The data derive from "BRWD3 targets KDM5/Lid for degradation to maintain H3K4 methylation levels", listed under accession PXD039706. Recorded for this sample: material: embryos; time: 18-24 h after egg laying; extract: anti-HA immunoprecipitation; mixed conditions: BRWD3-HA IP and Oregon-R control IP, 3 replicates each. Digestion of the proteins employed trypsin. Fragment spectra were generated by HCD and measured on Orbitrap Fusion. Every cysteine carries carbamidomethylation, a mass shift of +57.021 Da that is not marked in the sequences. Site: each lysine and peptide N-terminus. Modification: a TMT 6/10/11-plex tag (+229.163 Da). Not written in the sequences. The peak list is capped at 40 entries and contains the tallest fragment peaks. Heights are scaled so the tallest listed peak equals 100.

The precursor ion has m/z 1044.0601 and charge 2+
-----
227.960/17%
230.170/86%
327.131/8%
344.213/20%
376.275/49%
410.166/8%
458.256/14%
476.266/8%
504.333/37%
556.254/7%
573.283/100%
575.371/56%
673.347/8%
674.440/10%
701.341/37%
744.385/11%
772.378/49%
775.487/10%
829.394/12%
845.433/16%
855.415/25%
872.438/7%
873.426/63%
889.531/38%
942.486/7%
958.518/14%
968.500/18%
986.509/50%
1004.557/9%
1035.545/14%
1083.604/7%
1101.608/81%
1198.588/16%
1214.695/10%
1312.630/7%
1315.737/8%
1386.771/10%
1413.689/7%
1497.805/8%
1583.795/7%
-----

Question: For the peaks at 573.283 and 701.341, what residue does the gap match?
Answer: The match is glutamine (Q): gap 128.058, residue mass 128.059.

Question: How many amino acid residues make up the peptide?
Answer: 15 amino acid residues.

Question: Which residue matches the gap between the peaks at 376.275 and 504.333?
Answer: Subtraction gives 128.058, which matches the residue mass of glutamine (Q) (128.059).

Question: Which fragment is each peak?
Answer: b3 573.283, whole tag 230.170, y8 1101.608, b6 873.426, y3 575.371, b7 986.509, b5 772.378, y1 376.275, y6 889.531, b4 701.341, y2 504.333, b6-H2O 855.415, b1 344.213, b7-H2O 968.500, a6 845.433, b9 1198.588, b2 458.256, a7 958.518, precursor-NH3²⁺ 1035.545, a5 744.385, y9 1214.695, y4 674.440, y11 1386.771, y5 775.487, y7 1004.557, internal PDN 327.131, a4 673.347, y10 1315.737, y12-NH3 1497.805, b13 1583.795, b10 1312.630, y8-H2O 1083.604, b3-NH3 556.254, b11 1413.689

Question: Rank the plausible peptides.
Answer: NNDQATLPDNTVAQK
Reliability: 0.99

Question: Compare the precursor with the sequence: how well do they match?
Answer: That is an error of -0.2 ppm, since the calculated m/z is 1044.0603.